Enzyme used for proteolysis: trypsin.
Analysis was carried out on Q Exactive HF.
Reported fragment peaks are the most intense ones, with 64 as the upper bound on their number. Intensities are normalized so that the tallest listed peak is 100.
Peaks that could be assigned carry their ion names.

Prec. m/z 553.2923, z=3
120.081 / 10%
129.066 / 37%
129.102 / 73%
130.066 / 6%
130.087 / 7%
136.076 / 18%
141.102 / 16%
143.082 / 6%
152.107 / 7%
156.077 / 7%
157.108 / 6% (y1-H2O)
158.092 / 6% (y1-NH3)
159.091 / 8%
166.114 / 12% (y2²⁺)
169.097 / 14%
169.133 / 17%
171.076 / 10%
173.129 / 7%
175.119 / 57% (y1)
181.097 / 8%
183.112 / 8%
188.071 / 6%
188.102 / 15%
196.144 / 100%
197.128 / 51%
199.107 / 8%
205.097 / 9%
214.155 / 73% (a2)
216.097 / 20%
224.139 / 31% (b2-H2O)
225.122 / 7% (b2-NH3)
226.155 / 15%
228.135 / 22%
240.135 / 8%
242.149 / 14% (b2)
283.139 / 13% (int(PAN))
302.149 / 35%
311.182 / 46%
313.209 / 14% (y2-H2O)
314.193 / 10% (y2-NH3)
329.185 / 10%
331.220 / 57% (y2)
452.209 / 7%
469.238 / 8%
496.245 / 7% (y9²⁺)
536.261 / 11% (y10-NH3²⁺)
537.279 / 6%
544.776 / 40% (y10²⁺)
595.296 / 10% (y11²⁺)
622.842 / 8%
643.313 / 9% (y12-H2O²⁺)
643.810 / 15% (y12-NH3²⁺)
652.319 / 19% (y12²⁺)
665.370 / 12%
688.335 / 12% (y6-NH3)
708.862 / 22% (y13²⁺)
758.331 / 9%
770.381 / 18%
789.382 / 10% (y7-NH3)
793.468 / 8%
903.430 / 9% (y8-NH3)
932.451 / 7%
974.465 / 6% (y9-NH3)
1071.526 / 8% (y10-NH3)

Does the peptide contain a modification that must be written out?
Nope.

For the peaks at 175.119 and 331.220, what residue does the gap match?
With a residue mass of 156.101, arginine (R) matches the gap of 156.101.

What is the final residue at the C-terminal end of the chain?
R (arginine).

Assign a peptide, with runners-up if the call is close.
QIINTPANTSTADRR
Match confidence: 99%
Competing matches: n/a

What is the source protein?
ATP-dependent RNA helicase DHH1 (ALT_2201, A0AAN4T7Z8, Aspergillus lentulus), residues 439 to 453.

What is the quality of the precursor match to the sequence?
Using the theoretical m/z of 553.2921, one obtains an error of +0.4 ppm.

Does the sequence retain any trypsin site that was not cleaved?
n = 1; after R14.

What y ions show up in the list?
y1, y2, y9, y10, y11, y12 and y13.